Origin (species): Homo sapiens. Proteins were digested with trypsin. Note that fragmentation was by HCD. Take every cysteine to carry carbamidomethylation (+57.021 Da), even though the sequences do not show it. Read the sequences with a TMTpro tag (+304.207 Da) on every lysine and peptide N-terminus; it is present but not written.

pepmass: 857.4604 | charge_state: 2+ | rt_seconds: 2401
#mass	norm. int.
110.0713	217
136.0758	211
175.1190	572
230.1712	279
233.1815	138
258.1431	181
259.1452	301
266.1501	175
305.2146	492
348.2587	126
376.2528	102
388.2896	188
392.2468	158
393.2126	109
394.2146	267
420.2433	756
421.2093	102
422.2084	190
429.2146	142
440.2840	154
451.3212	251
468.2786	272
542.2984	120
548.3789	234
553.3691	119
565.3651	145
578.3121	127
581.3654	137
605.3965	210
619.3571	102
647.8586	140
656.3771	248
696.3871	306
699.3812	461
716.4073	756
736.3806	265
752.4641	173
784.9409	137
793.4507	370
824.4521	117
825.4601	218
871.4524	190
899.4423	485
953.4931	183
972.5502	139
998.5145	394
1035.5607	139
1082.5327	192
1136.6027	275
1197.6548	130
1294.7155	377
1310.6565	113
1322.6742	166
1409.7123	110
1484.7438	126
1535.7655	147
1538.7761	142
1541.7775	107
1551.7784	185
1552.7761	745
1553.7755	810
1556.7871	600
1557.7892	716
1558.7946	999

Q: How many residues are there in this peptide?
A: Length: 13 residues.

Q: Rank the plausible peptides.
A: SGETGYVPPAYLR - very high

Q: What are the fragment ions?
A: 136.08: imm Y, 175.12: y1+, 266.15: internal PPA, 305.21: cleaved tag, 392.25: b1+, 421.21: internal TGYV, 429.21: internal PPAY, 542.30: internal PPAYL, 578.31: b3+, 619.36: y5+, 699.38: y6-NH3+, 716.41: y6+, 736.38: b5+, 871.45: a6+, 899.44: b6+, 998.51: b7+, 1035.56: y9+, 1136.60: y10+, 1322.67: y12+